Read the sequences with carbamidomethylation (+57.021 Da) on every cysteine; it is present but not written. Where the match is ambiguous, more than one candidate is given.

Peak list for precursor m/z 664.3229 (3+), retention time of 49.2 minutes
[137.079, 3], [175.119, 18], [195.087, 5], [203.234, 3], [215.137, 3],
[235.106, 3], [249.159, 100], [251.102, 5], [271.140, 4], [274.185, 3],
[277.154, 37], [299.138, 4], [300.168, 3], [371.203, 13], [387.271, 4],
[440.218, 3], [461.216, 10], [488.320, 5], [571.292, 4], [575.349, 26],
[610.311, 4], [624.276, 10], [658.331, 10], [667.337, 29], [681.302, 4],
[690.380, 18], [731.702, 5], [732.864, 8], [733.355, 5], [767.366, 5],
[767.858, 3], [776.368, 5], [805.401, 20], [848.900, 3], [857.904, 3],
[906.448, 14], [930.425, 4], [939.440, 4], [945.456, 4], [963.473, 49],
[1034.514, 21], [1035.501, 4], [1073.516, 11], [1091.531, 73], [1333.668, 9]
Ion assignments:
y1: 175.119
internal TL: 215.137
a2: 249.159
internal YS: 251.102
y2: 274.185
b2: 277.154
internal K(gg)G: 300.168
internal K(gg)GA: 371.203
y3: 387.271
b3: 440.218
internal SMK(gg): 461.216
y4: 488.320
y5: 575.349
internal YSMK(gg): 624.276
y12^2: 667.337
y6: 690.380
y13^2: 732.864
y14-H2O^2: 767.366
y14-NH3^2: 767.858
y14^2: 776.368
y7: 805.401
y15-H2O^2: 848.900
y15^2: 857.904
y8: 906.448
y16-H2O^2: 930.425
y16^2: 939.440
y9-H2O: 945.456
y9: 963.473
y10: 1034.514
y11-H2O: 1073.516
y11: 1091.531
y12: 1333.668
Rank 1: LYYSMK(gg)GAGTDDSTLVR
Probability correct: 99%
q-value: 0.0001; Protein: Annexin A7 (Anxa7, Q07076); Order not shown by the fragments: none

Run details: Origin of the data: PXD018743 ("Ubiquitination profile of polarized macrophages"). Origin (species): Mus musculus. Conditions of this sample: material: macrophages; treatment: vehicle (PBS); extract: K-ε-GG ubiquitin remnant peptide enrichment. Proteins were subjected to digestion with trypsin. Instrument = Q Exactive; fragmentation = HCD.